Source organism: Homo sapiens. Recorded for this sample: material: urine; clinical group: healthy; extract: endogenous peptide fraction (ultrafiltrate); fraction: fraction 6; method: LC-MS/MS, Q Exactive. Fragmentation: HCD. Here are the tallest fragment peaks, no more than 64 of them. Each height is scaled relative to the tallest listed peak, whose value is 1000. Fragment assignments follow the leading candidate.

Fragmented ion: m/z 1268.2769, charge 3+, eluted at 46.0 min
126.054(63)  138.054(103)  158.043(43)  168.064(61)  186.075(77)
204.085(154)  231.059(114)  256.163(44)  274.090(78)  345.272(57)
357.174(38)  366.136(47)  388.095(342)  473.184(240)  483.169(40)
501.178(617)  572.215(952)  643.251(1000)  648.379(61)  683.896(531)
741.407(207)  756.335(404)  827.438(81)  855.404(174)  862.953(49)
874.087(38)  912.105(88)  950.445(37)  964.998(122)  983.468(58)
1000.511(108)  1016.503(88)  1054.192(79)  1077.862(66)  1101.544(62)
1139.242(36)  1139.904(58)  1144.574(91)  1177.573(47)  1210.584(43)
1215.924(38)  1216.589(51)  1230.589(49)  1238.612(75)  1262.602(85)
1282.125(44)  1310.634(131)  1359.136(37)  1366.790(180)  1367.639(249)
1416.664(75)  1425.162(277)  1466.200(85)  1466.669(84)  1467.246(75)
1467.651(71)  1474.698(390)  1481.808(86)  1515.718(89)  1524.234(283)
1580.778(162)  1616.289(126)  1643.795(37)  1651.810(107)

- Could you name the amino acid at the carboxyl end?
  Residue: proline (P).

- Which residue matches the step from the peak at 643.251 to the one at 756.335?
  That is a gap of 113.084, so it matches leucine or isoleucine (L/I) (residue mass 113.084).

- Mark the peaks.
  [(648.379, "y12^2"), (1366.790, "y13"), (683.896, "y13^2"), (1481.808, "y14"), (741.407, "y14^2"), (827.438, "y16^2"), (862.953, "y17^2"), (964.998, "y19^2"), (1000.511, "y20^2"), (1144.574, "y22^2"), (1238.612, "y24^2"), (1282.125, "y25^2"), (1310.634, "y26^2"), (1367.639, "y27^2"), (1425.162, "y28^2"), (1474.698, "y29^2"), (1524.234, "y30^2"), (1580.778, "y31^2"), (1616.289, "y32^2"), (1651.810, "y33^2"), (1139.242, "y34^3"), (1177.573, "y35^3"), (1215.924, "y36^3"), (158.043, "b1"), (388.095, "b3"), (501.178, "b4"), (572.215, "b5"), (643.251, "b6"), (756.335, "b7"), (855.404, "b8"), (1359.136, "y27-17^2"), (1416.664, "y28-17^2"), (1466.200, "y29-17^2"), (1515.718, "y30-17^2"), (483.169, "b4-18"), (473.184, "a4"), (1262.602, "p-17^3"), (231.059, "DD internal"), (256.163, "IAA internal")]

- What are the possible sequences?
  #1 (+42.01)-DDDIAALVVDNGSGMC(+57.02)KAGFAGDDAPRAVFPSIVGRP, 0.99